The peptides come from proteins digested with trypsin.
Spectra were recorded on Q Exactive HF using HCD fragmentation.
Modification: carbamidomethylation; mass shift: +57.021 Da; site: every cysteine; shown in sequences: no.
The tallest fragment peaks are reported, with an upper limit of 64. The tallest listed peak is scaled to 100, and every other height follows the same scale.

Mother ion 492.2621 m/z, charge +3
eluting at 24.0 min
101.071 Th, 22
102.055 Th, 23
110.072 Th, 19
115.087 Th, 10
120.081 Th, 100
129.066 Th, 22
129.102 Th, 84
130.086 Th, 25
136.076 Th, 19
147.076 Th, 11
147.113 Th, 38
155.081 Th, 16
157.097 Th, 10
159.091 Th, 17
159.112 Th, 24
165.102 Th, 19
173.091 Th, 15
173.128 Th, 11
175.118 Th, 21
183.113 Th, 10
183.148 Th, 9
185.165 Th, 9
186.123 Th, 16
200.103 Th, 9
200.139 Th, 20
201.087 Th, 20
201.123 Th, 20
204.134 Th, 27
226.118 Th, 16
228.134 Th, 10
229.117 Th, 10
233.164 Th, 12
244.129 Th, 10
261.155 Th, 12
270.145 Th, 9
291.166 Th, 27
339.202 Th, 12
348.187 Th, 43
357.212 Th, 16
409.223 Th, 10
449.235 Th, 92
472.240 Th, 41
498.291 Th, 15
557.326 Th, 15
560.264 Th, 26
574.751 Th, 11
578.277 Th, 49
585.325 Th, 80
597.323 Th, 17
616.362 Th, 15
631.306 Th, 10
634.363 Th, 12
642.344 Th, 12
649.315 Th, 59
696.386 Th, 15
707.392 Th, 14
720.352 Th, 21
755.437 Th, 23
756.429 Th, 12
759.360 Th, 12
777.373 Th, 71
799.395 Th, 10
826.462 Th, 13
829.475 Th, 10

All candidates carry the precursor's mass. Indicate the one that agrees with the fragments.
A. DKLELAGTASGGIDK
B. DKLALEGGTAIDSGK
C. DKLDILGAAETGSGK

Choice C, DKLDILGAAETGSGK.

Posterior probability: 99%
Annotation:
101.07,int(GA-CO)
102.06,immonium E
129.07,int(GA)
129.10,y(1)-H2O
130.09,y(1)-NH3
147.11,y(1)
173.09,int(AE-CO)
186.12,y(2)-H2O
200.10,int(GAA)
201.09,int(AE)
201.12,int(LD-CO)
204.13,y(2)
226.12,b(2)-H2O
229.12,int(LD)
244.13,b(2)
291.17,y(3)
339.20,b(3)-H2O
348.19,y(4)
357.21,b(3)
449.24,y(5)
472.24,b(4)
557.33,a(5)
560.26,y(6)-H2O
578.28,y(6)
585.33,b(5)
631.31,y(7)-H2O
649.32,y(7)
720.35,y(8)
759.36,y(9)-H2O
777.37,y(9)
826.46,b(8)